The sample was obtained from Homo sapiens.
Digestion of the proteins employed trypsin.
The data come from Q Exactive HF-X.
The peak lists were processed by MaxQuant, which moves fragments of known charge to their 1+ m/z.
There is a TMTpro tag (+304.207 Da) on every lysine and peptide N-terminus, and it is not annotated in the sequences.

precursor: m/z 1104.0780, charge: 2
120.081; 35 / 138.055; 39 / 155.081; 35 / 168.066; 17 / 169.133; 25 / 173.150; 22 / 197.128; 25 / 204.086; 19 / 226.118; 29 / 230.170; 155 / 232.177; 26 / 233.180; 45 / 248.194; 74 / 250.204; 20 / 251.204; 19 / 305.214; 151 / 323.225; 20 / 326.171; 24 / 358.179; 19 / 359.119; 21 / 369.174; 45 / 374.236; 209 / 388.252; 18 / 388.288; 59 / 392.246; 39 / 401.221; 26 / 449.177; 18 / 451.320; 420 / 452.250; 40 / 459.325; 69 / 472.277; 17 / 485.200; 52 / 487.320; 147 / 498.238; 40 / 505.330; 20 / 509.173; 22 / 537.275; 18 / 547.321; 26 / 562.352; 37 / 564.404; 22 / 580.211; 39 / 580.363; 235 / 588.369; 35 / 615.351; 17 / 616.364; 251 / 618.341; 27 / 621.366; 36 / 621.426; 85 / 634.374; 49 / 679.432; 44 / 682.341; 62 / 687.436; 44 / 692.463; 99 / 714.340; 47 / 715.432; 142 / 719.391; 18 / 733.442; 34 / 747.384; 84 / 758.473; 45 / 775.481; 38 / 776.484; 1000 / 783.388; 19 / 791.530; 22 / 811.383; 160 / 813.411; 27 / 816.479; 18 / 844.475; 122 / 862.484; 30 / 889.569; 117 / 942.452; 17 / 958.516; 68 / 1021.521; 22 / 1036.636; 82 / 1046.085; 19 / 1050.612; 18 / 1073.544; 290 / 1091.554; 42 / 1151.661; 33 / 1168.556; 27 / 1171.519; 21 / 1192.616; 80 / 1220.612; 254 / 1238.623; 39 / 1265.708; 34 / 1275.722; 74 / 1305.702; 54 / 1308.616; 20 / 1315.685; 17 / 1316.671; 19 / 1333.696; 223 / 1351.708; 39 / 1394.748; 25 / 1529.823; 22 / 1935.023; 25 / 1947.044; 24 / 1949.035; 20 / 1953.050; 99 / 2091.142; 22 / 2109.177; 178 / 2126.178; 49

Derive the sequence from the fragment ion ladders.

The 2+ precursor at m/z 1104.0780 corresponds to a neutral mass of 2206.141 Da.

The y ladder begins at 19.018 (water plus a proton) and is read from the C-terminus:
y1 451.320: +432.302 = K(+304.21)
y2 580.363: +129.043 = E
y3 679.432: +99.069 = V
y4 776.484: +97.052 = P
y5 889.569: +113.085 = L/I
y6 1036.636: +147.067 = F
y7 1151.661: +115.025 = D
y8 1265.708: +114.047 = N
y9 1394.748: +129.040 = E
Step from the final y ion to the whole peptide (MH+): 812.40 = a stretch of undetermined residues

b-ion series, N-terminus onward, starting at 1.007 (a proton):
b 714.340: +713.333 = a stretch of undetermined residues
b 813.411: +99.071 = V
b 942.452: +129.041 = E
b 1171.519: +229.067 = possibly D + N

Partial sequence: <713.333>VENDFLPVEK. Mass does not tell L from I, so L stands for either.

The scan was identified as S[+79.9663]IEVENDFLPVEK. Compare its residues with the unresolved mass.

The gap of 713.333 is [+304.2071]-S[+79.9663]IE, calculated 713.332.
Peptide mass: 2206.142 Da (calculated).

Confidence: high
Explained peaks:
y4 776.484
y1 451.320
b7-H3PO4 1073.544
b8-H3PO4 1220.612
b3-H3PO4 616.364
y2 580.363
b9-H3PO4 1333.696
cleaved tag 305.214
b2-H3PO4 487.320
b4-H3PO4 715.432
b5-H3PO4 844.475
y5 889.569
y6 1036.636
b6-H3PO4 958.516
b3 714.340
y4-H2O 758.473
y3 679.432
y2-H2O 562.352
imm. F 120.081
y8 1265.708
y7 1151.661
b4 813.411
y9 1394.748
int(PV) 197.128
int(PV-CO) 169.133
int(PVE) 326.171
b11-H3PO4 1529.823
int(END) 359.119
b7 1171.519
b5 942.452